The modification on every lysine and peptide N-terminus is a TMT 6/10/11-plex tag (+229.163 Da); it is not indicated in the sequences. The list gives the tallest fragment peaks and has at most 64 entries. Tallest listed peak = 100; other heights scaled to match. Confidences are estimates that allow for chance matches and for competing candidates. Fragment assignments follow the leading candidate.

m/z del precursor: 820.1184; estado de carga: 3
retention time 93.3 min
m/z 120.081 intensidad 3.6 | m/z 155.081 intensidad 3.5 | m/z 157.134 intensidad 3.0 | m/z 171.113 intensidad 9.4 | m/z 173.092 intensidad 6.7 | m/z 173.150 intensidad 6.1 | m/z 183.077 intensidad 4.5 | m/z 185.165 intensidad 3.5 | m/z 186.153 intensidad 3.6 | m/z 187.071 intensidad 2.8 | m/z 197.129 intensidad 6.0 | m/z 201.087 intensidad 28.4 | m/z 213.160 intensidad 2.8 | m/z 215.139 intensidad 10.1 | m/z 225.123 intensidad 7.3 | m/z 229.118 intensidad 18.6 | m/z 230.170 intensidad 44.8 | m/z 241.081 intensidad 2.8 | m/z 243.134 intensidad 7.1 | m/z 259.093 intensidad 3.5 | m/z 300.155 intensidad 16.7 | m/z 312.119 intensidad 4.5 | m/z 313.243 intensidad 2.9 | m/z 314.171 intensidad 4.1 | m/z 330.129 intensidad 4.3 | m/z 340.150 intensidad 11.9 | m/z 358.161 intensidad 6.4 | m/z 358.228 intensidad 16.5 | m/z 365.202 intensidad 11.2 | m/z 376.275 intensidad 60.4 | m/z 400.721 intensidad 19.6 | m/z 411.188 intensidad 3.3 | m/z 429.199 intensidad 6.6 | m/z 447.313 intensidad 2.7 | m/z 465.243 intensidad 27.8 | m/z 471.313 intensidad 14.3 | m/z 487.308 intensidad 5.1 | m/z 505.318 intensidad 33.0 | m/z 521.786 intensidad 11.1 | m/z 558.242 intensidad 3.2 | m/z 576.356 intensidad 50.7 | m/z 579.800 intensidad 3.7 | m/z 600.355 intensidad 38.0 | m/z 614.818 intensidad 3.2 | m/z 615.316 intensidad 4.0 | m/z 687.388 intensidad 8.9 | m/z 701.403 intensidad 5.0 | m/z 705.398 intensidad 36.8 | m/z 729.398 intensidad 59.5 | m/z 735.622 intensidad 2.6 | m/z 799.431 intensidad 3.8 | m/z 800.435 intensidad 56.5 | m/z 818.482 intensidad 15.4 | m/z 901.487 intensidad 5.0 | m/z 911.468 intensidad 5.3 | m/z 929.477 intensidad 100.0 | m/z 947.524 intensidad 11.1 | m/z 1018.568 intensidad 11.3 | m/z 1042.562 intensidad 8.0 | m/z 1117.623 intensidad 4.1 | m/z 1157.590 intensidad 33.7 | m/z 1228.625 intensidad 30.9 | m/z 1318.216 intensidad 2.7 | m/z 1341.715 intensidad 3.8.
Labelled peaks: 376.275 -> y1 +K, 505.318 -> y2 +E, 576.356 -> y3 +A, 705.398 -> y4 +E, 818.482 -> y5 +I, 947.524 -> y6 +E, 1018.568 -> y7 +A, 1117.623 -> y8 +V, 358.228 -> b1 +Q, 471.313 -> b2 +L, 600.355 -> b3 +E, 729.398 -> b4 +E, 800.435 -> b5 +A, 929.477 -> b6 +E, 1042.562 -> b7 +I, 1157.590 -> b8 +D, 1228.625 -> b9 +A, 1341.715 -> b10 +I, 487.308 -> y2-H2O, 687.388 -> y4-H2O, 911.468 -> b6-H2O, 701.403 -> a4, 901.487 -> a6, 171.113 -> int. VA, 173.092 -> int. EA-CO, 183.077 -> int. EA-H2O, 185.165 -> int. IV-CO, 187.071 -> int. DA, 201.087 -> int. EA, 213.160 -> int. IV, 215.139 -> int. LE-CO, 225.123 -> int. LE-H2O, 229.118 -> int. ID, 241.081 -> int. EE-H2O, 243.134 -> int. LE, 259.093 -> int. EE, 300.155 -> int. IDA, 312.119 -> int. EEA-H2O, 314.171 -> int. AEI, 330.129 -> int. EEA, 340.150 -> int. EID-H2O, 358.161 -> int. EID, 429.199 -> int. AEID, 230.170 -> tag ion
Candidate peptides:
* QLEEAEIDAIVAEIEAEK	99%
Modifications: only the fixed ones; Monoisotopic mass: 2457.3256 Da; Precursor error: +3.2 ppm; Matched intensity: 87%; Backbone bonds with an ion: 17 of 17; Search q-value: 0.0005; Protein: Proteasome subunit alpha type (KIW84_043071, A0A9D5AU69); Order not fixed by the main ion series: none

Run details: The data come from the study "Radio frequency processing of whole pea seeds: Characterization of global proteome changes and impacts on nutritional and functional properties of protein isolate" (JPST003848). Sample: Lathyrus oleraceus subsp. oleraceus. The sample: material: seed protein isolate. Protein cleavage by trypsin. Spectra were recorded on Q Exactive using HCD fragmentation.